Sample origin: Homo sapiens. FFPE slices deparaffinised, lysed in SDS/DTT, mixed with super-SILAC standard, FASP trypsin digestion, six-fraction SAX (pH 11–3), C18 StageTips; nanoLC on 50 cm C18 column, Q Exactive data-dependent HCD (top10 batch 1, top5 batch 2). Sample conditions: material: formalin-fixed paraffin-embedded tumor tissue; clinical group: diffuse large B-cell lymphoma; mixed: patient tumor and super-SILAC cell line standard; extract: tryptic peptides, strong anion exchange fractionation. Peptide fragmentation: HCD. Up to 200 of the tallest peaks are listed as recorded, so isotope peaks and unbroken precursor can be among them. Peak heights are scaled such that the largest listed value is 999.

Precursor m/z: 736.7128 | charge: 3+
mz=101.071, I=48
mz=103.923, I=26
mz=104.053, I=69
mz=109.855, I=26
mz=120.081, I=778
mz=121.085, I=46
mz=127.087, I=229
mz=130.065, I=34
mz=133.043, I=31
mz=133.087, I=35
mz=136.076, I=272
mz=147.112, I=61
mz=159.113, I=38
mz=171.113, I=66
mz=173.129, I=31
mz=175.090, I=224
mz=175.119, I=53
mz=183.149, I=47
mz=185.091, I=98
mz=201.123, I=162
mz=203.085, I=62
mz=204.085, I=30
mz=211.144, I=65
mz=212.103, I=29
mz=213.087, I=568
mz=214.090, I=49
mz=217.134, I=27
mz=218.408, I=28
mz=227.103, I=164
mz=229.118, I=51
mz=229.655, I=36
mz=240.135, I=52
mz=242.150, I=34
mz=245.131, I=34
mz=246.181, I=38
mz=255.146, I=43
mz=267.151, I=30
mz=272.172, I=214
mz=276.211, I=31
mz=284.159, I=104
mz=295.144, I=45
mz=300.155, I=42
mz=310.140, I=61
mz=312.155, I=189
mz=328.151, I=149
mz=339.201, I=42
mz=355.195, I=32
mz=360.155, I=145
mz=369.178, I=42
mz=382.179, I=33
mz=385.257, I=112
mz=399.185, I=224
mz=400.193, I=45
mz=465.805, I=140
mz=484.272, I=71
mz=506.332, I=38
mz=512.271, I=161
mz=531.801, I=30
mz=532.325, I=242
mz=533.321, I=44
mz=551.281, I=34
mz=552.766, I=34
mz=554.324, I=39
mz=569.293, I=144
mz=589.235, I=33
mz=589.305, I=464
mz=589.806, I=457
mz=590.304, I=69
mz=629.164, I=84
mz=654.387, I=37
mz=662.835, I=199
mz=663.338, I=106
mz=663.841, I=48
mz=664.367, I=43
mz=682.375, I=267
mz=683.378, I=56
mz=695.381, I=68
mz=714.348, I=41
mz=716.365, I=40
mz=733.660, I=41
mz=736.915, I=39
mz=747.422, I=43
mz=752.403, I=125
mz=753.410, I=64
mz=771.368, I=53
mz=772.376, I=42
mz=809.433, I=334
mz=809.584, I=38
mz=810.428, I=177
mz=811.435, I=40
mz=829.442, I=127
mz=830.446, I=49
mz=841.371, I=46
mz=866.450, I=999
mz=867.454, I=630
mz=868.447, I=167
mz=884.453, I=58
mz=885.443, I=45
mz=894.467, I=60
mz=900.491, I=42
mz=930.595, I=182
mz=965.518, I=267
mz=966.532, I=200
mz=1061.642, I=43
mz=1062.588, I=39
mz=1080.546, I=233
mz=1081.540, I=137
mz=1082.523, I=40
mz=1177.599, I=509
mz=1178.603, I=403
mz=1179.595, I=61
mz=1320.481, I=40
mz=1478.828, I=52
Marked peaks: 175.119 -> y(1) +R, 272.172 -> y(2) +P, 385.257 -> y(3) +L, 532.325 -> y(4) +F, 695.381 -> y(5) +Y, 752.403 -> y(6) +G, 809.433 -> y(7) +G, 866.450 -> y(8) +G, 965.518 -> y(9) +V, 1080.546 -> y(10) +D, 1177.599 -> y(11) +P, 589.305 -> y(11)++, 662.835 -> y(12)++ +F, 203.085 -> b(2) +AM, 714.348 -> b(7), 771.368 -> b(8) +G, 884.453 -> b(9) +L, 255.146 -> y(2)-NH3, 175.090 -> a(2), 171.113 -> int(IG), 183.149 -> int(LP-CO), 185.091 -> int(PD-CO), 211.144 -> int(LP), 213.087 -> int(PD), 227.103 -> int(PE), 242.150 -> int(AIG), 310.140 -> int(PET-H2O), 312.155 -> int(PDV), 328.151 -> int(PET), 360.155 -> int(FPD), 369.178 -> int(PDVG), 399.185 -> int(PETA), 512.271 -> int(PETAI), 569.293 -> int(PETAIG), 104.053 -> immonium M, 120.081 -> immonium F, 136.076 -> immonium Y, 121.085 -> immonium F iso1, 214.090 -> int(PD) iso1, 400.193 -> int(PETA) iso1, 589.806 -> y(11)++ iso1, 590.304 -> y(11)++ iso2, 663.338 -> y(12)++ iso1, 663.841 -> y(12)++ iso2, 753.410 -> y(6) iso1, 772.376 -> b(8) iso1, 867.454 -> y(8) iso1, 1178.603 -> y(11) iso1
Candidate: AMPETAIGLFPDVGGGYFLPR
Probability correct: 99%
PTMs: none
Formula: C103H154N24O28S
Theoretical neutral mass: 2207.1085 Da
Share of listed intensity explained: 70%
Backbone bonds with an ion: 15 of 20
Species: Homo sapiens
Measured neutral mass: 2207.117 Da
Stretches of unproven order: A1-M2, P3-I7